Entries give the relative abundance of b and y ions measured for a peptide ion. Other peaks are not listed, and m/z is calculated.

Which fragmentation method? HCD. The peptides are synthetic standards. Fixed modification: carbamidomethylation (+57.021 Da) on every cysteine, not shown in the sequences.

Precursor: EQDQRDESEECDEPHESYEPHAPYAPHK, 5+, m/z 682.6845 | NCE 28
<peaks>
147.1128	22.36 [y_1]
258.1085	7.34 [b_2]
284.1717	8.40 [y_2]
356.6925	9.39 [y_6++]
381.2245	36.55 [y_3]
452.2616	6.40 [y_4]
460.7405	9.50 [y_8++]
509.2669	62.06 [y_9++]
554.9268	5.77 [y_14+++]
587.2778	25.24 [y_15+++]
615.3250	7.92 [y_5]
630.2919	7.09 [y_16+++]
668.6343	8.09 [y_17+++]
698.8359	10.57 [y_12++]
712.3777	100.00 [y_6]
721.9778	27.03 [y_18+++]
763.3572	7.91 [y_13++]
764.9920	23.78 [y_19+++]
783.4148	32.13 [y_7]
808.0062	7.64 [y_20+++]
831.8866	10.09 [y_14++]
837.0169	14.01 [y_21+++]
880.4130	25.85 [y_15++]
970.4071	16.36 [y_24+++]
988.3967	7.24 [b_8]
</peaks>

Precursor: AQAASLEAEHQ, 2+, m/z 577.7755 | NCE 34
<peaks>
147.0764	8.97 [y_1]
200.1030	100.00 [b_2]
271.1401	48.68 [b_3]
284.1353	55.52 [y_2]
342.1772	4.21 [b_4]
363.6745	0.63 [y_6++]
413.1779	13.16 [y_3]
429.2092	1.02 [b_5]
484.2150	18.53 [y_4]
542.2933	0.85 [b_6]
613.2576	18.26 [y_5]
726.3417	12.59 [y_6]
813.3737	25.78 [y_7]
884.4108	24.10 [y_8]
955.4479	44.43 [y_9]
</peaks>

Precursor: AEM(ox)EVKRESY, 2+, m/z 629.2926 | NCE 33
<peaks>
201.0870	47.66 [b_2]
348.1224	21.96 [b_3]
477.1650	23.47 [b_4]
529.2527	100.00 [y_8++]
538.7557	24.57 [b_9++]
554.2569	59.52 [y_4]
593.7740	33.03 [y_9++]
682.3519	86.08 [y_5]
781.4203	57.81 [y_6]
910.4629	68.95 [y_7]
1057.4983	43.21 [y_8]
</peaks>

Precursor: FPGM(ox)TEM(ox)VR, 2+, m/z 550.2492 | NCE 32
<peaks>
175.1190	5.23 [y_1]
245.1284	8.78 [b_2]
274.1874	1.60 [y_2]
302.1499	3.69 [b_3]
399.6779	2.43 [y_6++]
421.2228	3.56 [y_3]
428.1886	0.45 [y_7++]
449.1853	1.98 [b_4]
476.7150	100.00 [y_8++]
651.3130	17.13 [y_5]
679.2756	0.47 [b_6]
798.3484	4.77 [y_6]
855.3699	27.37 [y_7]
925.3794	0.32 [b_8]
952.4227	4.64 [y_8]
</peaks>

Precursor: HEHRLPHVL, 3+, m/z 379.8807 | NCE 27
<peaks>
132.1019	16.48 [y_1]
231.1703	10.74 [y_2]
233.1446	2.66 [y_4++]
267.1088	19.27 [b_2]
280.6380	5.47 [b_4++]
337.1801	10.00 [b_5++]
368.2292	1.44 [y_3]
385.7065	22.75 [b_6++]
436.2667	4.01 [y_7++]
454.2359	100.00 [b_7++]
465.2820	0.90 [y_4]
500.7880	2.60 [y_8++]
503.7701	2.66 [b_8++]
560.2688	3.60 [b_4]
673.3528	7.93 [b_5]
770.4056	8.47 [b_6]
907.4645	1.75 [b_7]
</peaks>

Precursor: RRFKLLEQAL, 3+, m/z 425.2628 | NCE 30
<peaks>
132.1019	38.38 [y_1]
157.1084	0.28 [b_2++]
203.1390	12.99 [y_2]
294.6901	1.12 [b_4++]
351.2321	3.02 [b_5++]
407.7741	8.57 [b_6++]
460.2779	1.52 [b_3]
472.2954	42.24 [b_7++]
536.3247	100.00 [b_8++]
571.8433	61.18 [b_9++]
588.3729	0.57 [b_4]
943.5836	0.95 [b_7]
</peaks>

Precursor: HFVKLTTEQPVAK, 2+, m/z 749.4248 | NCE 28
<peaks>
147.1128	26.64 [y_1]
218.1499	12.70 [y_2]
285.1346	100.00 [b_2]
384.2030	39.01 [b_3]
414.2711	42.31 [y_4]
607.3611	9.70 [y_11++]
676.3721	12.23 [b_12++]
680.8954	18.01 [y_12++]
873.4677	44.48 [y_8]
986.5517	38.16 [y_9]
1084.5786	17.18 [b_9]
1114.6466	42.80 [y_10]
1213.7151	66.89 [y_11]
</peaks>